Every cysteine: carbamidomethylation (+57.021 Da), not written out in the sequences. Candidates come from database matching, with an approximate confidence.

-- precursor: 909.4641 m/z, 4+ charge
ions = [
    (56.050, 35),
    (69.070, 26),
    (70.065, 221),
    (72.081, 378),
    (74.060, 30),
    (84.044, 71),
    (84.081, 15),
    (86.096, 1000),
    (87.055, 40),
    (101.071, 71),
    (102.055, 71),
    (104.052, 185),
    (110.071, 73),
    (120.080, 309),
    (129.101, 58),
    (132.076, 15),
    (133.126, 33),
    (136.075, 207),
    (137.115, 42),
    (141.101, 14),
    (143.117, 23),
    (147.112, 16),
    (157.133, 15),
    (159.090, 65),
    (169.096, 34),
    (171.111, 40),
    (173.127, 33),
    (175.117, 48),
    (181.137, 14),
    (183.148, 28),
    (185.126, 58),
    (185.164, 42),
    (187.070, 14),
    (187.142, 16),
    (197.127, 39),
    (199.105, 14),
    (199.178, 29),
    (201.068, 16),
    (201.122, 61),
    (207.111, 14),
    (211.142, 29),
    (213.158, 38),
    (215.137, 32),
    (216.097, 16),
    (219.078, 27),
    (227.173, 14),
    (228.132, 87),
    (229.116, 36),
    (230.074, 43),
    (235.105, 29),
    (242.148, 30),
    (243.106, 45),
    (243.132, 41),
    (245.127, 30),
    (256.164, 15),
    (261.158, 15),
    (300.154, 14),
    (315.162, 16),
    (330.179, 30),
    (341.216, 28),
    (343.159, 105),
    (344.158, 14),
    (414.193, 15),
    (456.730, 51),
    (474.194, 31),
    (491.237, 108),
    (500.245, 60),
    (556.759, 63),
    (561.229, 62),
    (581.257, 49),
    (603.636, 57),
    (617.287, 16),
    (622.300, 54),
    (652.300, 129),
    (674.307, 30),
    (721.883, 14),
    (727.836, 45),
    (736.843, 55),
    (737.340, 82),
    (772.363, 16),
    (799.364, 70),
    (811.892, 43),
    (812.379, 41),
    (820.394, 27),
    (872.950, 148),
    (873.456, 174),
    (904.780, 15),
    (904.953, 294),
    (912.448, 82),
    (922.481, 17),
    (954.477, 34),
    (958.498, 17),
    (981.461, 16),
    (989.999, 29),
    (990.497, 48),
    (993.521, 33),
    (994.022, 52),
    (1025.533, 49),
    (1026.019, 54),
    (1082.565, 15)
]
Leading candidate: HSQDLAFLSMLNDIAAVPATAM(ox)PFRGYAVLGGER, good
Modifications: oxidation on M22; Chemical formula: C161H252N44O48S2; Calculated mass: 3633.8072 Da; Matched intensity: 87%; Backbone bonds with an ion: 12 of 33; Protein match: Fatty acid synthase (FASN, P49327); Position in protein: 444-477; Observed mass: 3633.827 Da
Identified fragments: y1+ = 175.117 | y17++ = 904.953 | y17+++ = 603.636 | y18++ = 954.477 | y19++ = 989.999 | y20++ = 1025.533 | b5+ = 581.257 | b6+ = 652.300 | b7+ = 799.364 | b8+ = 912.448 | b8++ = 456.730 | b9++ = 500.245 | b11++ = 622.300 | b13++ = 736.843 | y3-NH3+ = 344.158 | y15-H2O++ = 811.892 | y15-NH3++ = 812.379 | y17-CH4SO++ = 872.950 | y18-CH4SO++ = 922.481 | y20-CH4SO++ = 993.521 | b9-H2O+ = 981.461 | b9-H2O++ = 491.237 | b10-H2O++ = 556.759 | b13-H2O++ = 727.836 | b15-NH3++ = 820.394 | int. PA-CO = 141.101 | int. AV-CO = 143.117 | int. LA-CO = 157.133 | int. PA = 169.096 | int. AV = 171.111 | int. LS-CO = 173.127 | int. LA = 185.126 | int. VL-CO = 185.164 | int. GE = 187.070 | int. VP = 197.127 | int. SM-H2O = 201.068 | int. LS = 201.122 | int. YA-CO = 207.111 | int. VL = 213.158 | int. SQ = 216.097 | int. SM = 219.078 | int. LN = 228.132 | int. DL = 229.116 | int. ND = 230.074 | int. YA = 235.105 | int. AAV = 242.148 | int. ML = 245.127 | int. IAA = 256.164 | int. FL = 261.158 | int. DLA = 300.154 | int. AVLG = 341.216 | int. LND = 343.159 | int. NDIA = 414.193 | int. MLND = 474.194 | immonium P = 70.065 | immonium V = 72.081 | immonium T = 74.060 | immonium E-H2O = 84.044 | immonium L/I = 86.096 | immonium N = 87.055 | immonium Q = 101.071 | immonium E = 102.055 | immonium M = 104.052 | immonium H = 110.071 | immonium F = 120.080 | immonium Y = 136.075 | b13++ 13C = 737.340 | y17-CH4SO++ 13C = 873.456 | y19++ 13C = 990.497 | y20-CH4SO++ 13C = 994.022

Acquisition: The sample material stems from Homo sapiens. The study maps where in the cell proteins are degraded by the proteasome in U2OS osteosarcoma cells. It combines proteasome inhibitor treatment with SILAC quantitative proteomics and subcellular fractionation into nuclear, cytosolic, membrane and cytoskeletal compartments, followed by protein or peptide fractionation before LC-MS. Experimental condition: strain: U2OS; material: cells; method: SILAC labelling, Q Exactive. Proteins were cut into peptides with trypsin. Peptides were fragmented with HCD.